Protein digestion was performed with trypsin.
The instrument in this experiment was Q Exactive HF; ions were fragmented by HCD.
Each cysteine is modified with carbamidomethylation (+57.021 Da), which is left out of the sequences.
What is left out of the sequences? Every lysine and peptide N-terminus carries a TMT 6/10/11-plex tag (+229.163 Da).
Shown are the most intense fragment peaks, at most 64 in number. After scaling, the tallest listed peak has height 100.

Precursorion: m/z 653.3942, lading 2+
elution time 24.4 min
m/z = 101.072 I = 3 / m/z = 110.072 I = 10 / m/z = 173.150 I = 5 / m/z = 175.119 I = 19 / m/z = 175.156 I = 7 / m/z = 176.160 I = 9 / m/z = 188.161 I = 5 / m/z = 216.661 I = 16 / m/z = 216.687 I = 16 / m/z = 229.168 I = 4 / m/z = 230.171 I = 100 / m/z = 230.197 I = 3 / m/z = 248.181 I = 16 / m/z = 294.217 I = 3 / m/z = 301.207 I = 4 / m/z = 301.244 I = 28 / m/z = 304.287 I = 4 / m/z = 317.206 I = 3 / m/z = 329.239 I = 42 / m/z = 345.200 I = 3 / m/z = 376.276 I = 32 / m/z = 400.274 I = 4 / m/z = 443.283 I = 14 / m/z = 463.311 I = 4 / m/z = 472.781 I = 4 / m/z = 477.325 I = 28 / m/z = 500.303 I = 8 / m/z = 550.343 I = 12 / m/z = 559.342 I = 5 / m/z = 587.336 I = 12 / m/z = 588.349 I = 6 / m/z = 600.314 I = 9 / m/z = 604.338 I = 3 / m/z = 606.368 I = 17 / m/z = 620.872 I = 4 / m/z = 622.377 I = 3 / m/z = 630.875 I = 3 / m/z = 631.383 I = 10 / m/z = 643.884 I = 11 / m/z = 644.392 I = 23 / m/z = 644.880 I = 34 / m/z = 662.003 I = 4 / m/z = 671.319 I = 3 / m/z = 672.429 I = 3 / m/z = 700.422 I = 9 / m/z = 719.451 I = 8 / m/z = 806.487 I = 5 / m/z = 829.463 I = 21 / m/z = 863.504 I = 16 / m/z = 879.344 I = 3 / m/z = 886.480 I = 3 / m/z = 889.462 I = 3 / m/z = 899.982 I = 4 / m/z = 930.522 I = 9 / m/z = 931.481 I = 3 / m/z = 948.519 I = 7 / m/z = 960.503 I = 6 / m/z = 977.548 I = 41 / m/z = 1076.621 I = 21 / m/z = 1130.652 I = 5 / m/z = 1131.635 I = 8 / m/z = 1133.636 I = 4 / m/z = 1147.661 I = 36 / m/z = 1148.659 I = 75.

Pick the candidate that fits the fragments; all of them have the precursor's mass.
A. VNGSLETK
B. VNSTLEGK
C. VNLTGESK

A = VNGSLETK. Matched b and y ions stand at 13 for A, 6 for B and 7 for C.

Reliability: 0.99
Peak assignments: 376.276: y1; 477.325: y2; 606.368: y3; 719.451: y4; 806.487: y5; 863.504: y6; 977.548: y7; 329.239: b1; 443.283: b2; 500.303: b3; 587.336: b4; 700.422: b5; 829.463: b6; 301.244: a1; 559.342: a4; 672.429: a5; 644.392: parent-H2O++; 644.880: parent-NH3++; 230.171: intact tag